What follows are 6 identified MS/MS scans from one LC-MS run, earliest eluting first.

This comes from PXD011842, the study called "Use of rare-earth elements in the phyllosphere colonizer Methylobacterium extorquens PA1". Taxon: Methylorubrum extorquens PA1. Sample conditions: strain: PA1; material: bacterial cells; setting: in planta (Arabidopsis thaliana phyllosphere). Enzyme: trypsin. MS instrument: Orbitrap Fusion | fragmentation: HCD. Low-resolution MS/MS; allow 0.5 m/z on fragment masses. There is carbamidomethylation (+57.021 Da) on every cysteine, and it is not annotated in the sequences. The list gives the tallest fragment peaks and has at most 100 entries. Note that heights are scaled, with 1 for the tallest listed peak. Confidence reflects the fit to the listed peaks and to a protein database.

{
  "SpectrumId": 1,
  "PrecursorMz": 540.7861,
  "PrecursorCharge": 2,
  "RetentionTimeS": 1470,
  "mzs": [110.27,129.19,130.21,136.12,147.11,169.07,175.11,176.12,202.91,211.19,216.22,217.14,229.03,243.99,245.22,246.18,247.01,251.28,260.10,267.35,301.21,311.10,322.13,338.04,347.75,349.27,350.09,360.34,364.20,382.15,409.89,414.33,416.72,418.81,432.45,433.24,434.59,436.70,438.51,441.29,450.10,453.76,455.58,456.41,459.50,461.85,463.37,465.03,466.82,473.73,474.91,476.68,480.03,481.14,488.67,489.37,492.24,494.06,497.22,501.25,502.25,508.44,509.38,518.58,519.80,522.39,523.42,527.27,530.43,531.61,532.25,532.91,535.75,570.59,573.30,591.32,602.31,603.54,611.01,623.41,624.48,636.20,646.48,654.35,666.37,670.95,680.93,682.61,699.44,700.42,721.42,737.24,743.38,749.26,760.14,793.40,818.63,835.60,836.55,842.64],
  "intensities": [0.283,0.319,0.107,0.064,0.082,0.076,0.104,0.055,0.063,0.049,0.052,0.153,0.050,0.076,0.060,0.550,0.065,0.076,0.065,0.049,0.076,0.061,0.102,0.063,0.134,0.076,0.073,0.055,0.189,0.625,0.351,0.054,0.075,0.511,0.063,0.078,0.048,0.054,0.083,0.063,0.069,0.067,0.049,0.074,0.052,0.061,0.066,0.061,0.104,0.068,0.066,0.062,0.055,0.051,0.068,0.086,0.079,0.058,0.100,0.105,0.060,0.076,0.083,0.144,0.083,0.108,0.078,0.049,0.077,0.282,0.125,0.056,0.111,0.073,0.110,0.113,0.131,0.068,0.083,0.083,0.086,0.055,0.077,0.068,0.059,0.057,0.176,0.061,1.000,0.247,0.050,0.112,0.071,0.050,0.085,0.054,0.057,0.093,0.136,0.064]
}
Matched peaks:
- y1 +R, 175.11
- y2 +A, 246.18
- y4 +QD, 489.37
- y5 +L, 602.31
- y6 +P, 699.44
- y7 +H, 836.55
- y7^2+, 418.81
- b3 +MLH, 382.15
- b3-18, 364.20
- a2, 217.14
- y6 iso1, 700.42
Peptide: MLHPLQDAR [99%]
Matched intensity: 33% | Bond coverage: 6 of 8 | Neutral mass: 1079.558 Da

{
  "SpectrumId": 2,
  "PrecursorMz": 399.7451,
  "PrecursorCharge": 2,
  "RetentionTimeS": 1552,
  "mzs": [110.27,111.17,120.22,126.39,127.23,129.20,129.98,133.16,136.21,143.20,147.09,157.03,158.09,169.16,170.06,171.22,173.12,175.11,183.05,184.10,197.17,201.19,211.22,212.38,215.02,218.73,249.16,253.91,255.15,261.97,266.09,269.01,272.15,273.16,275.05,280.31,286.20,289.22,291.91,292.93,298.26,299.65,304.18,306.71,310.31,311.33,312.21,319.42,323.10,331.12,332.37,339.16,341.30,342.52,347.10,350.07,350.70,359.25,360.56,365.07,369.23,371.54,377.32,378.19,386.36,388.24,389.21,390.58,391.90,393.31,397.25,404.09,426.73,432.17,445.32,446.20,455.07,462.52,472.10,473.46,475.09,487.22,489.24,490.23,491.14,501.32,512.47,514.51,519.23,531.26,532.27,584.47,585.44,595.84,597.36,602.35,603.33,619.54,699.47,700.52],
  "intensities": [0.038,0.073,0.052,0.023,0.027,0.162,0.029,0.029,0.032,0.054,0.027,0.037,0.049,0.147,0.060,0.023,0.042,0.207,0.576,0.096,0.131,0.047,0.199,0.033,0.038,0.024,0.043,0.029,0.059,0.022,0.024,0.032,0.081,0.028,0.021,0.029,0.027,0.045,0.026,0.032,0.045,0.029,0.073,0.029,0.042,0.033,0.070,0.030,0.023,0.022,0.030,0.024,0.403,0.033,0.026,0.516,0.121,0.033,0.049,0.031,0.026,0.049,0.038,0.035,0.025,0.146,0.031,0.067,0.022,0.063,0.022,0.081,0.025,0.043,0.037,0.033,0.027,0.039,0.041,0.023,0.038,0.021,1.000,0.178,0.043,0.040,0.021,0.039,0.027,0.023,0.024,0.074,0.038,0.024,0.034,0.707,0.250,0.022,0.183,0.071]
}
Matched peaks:
- y1 +R, 175.11
- y2 +N, 289.22
- y3 +V, 388.24
- y4 +T, 489.24
- y5 +L, 602.35
- y6 +P, 699.47
- y6^2+, 350.07
- b2 +VP, 197.17
- b3 +L, 310.31
- y2-17, 272.15
- y6-18^2+, 341.30
- a2, 169.16
- y3 iso1, 389.21
- y4 iso1, 490.23
- y5 iso1, 603.33
- y6 iso1, 700.52
Peptide: VPLTVNR [99%]
Matched intensity: 51% | Bond coverage: 6 of 6 | Neutral mass: 797.476 Da

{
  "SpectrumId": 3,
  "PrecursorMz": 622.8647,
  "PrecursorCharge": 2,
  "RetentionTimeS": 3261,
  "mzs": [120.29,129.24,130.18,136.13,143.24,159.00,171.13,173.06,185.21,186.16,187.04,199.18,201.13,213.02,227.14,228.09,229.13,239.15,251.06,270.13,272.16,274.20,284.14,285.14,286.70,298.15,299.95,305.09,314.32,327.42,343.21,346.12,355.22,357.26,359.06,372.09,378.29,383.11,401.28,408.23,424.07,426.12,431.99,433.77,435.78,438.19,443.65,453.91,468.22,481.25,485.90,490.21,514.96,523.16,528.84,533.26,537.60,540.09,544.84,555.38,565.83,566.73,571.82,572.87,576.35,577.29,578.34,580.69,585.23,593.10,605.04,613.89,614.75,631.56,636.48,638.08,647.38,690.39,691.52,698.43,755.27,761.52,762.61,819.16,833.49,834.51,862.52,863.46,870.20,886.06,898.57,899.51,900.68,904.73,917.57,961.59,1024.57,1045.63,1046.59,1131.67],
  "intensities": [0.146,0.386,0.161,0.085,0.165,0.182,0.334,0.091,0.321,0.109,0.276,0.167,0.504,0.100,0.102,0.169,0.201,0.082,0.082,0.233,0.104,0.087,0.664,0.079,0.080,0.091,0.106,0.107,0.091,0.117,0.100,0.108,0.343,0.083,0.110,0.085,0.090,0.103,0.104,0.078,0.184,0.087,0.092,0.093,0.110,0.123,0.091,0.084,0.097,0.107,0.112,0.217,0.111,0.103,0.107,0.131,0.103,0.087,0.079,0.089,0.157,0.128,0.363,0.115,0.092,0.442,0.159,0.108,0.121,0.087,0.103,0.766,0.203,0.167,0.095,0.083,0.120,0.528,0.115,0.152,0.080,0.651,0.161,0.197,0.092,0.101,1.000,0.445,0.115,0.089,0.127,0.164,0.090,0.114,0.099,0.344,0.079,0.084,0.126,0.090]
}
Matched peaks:
- y3 +SAK, 305.09
- y5 +GQ, 490.21
- y6 +S, 577.29
- y7 +L, 690.39
- y8 +A, 761.52
- y9 +T, 862.52
- y9^2+, 431.99
- y10 +V, 961.59
- y10^2+, 481.25
- y12 +GL, 1131.67
- b2 +IG, 171.13
- b3 +L, 284.14
- b6 +VTA, 555.38
- y2-17, 201.13
- prec-18^2+, 613.89
- y6 iso1, 578.34
- y7 iso1, 691.52
- y8 iso1, 762.61
- y9 iso1, 863.46
Peptide: IGLVTALSGQSAK [99%]
Matched intensity: 40% | Bond coverage: 9 of 12 | Neutral mass: 1243.715 Da

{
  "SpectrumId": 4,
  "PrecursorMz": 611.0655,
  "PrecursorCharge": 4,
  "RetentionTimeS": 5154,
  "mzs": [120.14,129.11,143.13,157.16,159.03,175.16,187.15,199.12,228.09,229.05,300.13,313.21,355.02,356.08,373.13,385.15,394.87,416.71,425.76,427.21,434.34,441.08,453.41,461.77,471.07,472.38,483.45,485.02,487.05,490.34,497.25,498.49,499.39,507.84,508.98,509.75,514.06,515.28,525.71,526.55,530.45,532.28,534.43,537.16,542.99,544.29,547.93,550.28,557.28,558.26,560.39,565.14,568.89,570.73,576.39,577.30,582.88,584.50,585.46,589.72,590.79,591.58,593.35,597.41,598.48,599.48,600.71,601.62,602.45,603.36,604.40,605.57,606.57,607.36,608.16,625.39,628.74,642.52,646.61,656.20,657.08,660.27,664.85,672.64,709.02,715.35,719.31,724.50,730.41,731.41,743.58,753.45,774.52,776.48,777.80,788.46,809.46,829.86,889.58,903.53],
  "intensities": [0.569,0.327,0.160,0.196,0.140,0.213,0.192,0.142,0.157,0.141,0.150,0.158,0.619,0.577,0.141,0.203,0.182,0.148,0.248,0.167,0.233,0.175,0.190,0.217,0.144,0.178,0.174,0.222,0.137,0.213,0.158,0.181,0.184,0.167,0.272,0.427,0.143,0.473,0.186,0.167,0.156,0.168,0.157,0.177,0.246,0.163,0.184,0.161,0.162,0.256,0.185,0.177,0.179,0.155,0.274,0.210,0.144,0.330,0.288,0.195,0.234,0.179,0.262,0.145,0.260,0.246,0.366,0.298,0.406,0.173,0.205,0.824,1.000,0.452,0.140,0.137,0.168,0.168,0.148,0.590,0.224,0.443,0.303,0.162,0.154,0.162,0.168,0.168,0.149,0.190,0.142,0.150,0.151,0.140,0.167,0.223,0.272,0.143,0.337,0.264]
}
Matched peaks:
- y4, 515.28
- y6 +CI, 788.46
- y7 +D, 903.53
- y10^2+ +AII, 600.71
- y11^2+ +Q, 664.85
- b5, 625.39
- b6 +Q, 753.45
- y1-18, 129.11
- imm F, 120.14
Peptide: QPHYVQNFVQAIIDCIPDRK [99%]
Matched intensity: 12% | Bond coverage: 7 of 19 | Neutral mass: 2440.233 Da

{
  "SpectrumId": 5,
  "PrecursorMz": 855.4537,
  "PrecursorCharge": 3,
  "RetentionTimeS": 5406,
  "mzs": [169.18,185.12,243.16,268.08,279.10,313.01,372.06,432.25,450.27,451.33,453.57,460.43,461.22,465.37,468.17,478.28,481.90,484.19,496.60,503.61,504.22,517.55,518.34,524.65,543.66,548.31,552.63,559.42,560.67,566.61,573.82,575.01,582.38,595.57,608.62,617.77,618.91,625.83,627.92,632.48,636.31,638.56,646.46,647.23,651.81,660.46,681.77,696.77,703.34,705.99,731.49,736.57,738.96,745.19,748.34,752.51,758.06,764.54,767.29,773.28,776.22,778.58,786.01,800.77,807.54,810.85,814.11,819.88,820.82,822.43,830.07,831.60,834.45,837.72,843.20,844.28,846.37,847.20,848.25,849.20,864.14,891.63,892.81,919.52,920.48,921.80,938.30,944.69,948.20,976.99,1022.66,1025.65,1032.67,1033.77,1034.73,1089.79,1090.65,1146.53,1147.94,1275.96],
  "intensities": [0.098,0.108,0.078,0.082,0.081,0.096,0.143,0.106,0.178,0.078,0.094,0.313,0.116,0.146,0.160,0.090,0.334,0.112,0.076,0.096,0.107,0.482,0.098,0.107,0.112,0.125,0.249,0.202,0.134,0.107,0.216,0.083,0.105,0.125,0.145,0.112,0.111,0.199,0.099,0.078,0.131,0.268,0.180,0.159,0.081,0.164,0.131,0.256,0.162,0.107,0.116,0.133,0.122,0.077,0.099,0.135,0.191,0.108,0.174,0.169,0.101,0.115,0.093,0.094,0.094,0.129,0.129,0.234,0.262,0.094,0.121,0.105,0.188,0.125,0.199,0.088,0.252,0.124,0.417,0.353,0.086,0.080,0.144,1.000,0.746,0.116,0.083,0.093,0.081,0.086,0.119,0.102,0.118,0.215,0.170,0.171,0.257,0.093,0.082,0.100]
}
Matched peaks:
- y3 +QFR, 450.27
- y5 +SV, 636.31
- y7 +AD, 822.43
- y8 +P, 919.52
- y8^2+, 460.43
- y9 +L, 1032.67
- y10 +G, 1089.79
- y16^2+, 837.72
- b8, 778.58
- b9 +L, 891.63
- b10^2+ +A, 481.90
- b11 +A, 1033.77
- b11^2+, 517.55
- b13^2+ +LE, 638.56
- b16^2+ +EAG, 767.29
- y8 iso1, 920.48
- b11 iso1, 1034.73
Peptide: GSIGHQVVLAALEEAGLPADSVQFR [99%]
Matched intensity: 30% | Bond coverage: 11 of 24 | Neutral mass: 2563.339 Da

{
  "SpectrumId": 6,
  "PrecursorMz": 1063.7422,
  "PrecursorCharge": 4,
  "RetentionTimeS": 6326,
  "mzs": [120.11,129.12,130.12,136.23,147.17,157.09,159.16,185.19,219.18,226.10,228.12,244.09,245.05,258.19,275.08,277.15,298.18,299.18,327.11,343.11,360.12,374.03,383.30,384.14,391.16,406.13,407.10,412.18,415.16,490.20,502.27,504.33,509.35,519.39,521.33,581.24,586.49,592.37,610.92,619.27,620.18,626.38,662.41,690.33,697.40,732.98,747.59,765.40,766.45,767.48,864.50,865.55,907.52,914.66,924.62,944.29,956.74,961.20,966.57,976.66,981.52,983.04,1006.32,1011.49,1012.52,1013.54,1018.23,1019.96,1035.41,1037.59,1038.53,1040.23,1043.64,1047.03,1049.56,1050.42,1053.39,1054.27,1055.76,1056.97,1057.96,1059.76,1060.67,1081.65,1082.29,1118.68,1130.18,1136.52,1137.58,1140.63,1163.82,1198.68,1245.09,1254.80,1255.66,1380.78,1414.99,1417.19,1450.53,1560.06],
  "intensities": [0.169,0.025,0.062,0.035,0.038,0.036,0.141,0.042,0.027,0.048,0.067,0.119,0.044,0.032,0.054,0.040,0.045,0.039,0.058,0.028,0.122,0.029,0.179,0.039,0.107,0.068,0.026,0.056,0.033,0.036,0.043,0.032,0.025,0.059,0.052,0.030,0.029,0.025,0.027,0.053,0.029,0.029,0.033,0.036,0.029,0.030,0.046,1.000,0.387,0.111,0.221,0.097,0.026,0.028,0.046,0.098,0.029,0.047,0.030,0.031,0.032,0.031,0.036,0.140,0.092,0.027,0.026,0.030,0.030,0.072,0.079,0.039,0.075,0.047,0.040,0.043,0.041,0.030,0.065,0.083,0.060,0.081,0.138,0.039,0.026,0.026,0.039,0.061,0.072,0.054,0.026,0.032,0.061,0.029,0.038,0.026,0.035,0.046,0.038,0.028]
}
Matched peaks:
- y1 +K, 147.17
- y4 +DMQ, 521.33
- y6 +PF, 765.40
- y6^2+, 383.30
- y7 +V, 864.50
- y8 +F, 1011.49
- y9 +E, 1140.63
- y18^2+, 1081.65
- y20^2+ +PH, 1198.68
- b2 +LA, 185.19
- b3 +I, 298.18
- b5 +NP, 509.35
- b9, 924.62
- b10 +I, 1037.59
- y1-17, 130.12
- y2-17, 258.19
- imm F, 120.11
- imm Y, 136.23
- imm W, 159.16
- y6 iso1, 766.45
- y7 iso1, 865.55
- y8 iso1, 1012.52
Peptide: LAINPDNGEIVWGFQTTPHDGWDYDGVNEFVPFDMQK [99%]
Matched intensity: 45% | Bond coverage: 13 of 36 | Neutral mass: 4250.940 Da